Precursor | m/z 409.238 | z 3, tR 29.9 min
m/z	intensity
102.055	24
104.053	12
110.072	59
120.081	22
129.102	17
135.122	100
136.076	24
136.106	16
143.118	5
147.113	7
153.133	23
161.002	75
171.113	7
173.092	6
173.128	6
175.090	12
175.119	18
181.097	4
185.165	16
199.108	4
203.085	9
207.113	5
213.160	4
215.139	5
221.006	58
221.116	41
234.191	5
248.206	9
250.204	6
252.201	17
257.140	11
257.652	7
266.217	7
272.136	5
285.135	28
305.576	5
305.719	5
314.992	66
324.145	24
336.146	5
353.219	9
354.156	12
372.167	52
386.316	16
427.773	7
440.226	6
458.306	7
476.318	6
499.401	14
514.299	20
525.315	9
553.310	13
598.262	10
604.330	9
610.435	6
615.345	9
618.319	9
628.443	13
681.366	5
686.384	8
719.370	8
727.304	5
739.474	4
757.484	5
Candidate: HFSPEELK[Label:13C(6)]VK[Label:13C(6)]
Conf.: secure, 99%
Alternatives: none in contention
Modified residues: a heavy SILAC label on K8 and a heavy SILAC label on K10 | Calculated mass: 1224.6905 Da | Cleavages seen: 8 of 9 | Protein match: Alpha-crystallin B chain (Cryab, P23927) | Observed mass: 1224.692 Da | Order not shown by the fragments: H1-F2
Peaks accounted for: imm(E) at 102.055, imm(H) at 110.072, imm(F) at 120.081, y1-H2O at 135.122, y1-NH3 at 136.106, y1 at 153.133, y2-H2O at 234.191, y4²⁺ at 250.204, y2 at 252.201, a2 at 257.140, b2 at 285.135, y5-H2O²⁺ at 305.719, b3-H2O at 354.156, b3 at 372.167, y3 at 386.316, y7²⁺ at 427.773, ELK[Label:13C(6)]V internal at 476.318, y4 at 499.401, b5 at 598.262, y5-H2O at 610.435, y5 at 628.443, b6 at 727.304, y6-H2O at 739.474, y6 at 757.484

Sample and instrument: Species: Mus musculus. Recorded for this sample: treatment: pulsed SILAC heavy lysine diet. Proteolysis: trypsin. Fragmentation technique: HCD.